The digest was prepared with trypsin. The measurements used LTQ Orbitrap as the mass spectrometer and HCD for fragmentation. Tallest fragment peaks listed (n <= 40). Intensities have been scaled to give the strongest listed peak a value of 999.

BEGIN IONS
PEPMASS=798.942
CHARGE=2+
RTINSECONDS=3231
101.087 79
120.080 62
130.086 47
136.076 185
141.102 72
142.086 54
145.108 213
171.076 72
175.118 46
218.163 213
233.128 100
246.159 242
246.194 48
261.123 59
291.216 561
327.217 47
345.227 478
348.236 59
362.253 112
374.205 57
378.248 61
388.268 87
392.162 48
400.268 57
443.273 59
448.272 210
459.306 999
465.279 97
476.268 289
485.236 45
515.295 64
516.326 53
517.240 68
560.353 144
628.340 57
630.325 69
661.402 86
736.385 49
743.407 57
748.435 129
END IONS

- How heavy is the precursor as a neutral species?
  Evaluating 2 × (m/z − 1.00728) gives 1595.869 Da.

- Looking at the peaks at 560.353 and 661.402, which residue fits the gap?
  The peaks are 101.049 apart, matching threonine (T) with residue mass 101.048.

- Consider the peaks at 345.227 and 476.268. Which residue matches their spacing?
  A residue mass of 131.040, that of methionine (M), matches the observed gap of 131.041.

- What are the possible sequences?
  (itraq4)-TVMPYISTTPAK(itraq4) [0.99]

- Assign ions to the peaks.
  {"291.216": "y1", "362.253": "y2", "459.306": "y3", "560.353": "y4", "661.402": "y5", "748.435": "y6", "246.159": "b1", "345.227": "b2", "476.268": "b3", "736.385": "b5", "327.217": "b2-H2O", "218.163": "a1", "448.272": "a3", "233.128": "int PY-CO", "261.123": "int PY", "392.162": "int MPY", "136.076": "imm. Y", "145.108": "whole tag"}

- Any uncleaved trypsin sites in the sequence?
  There are none.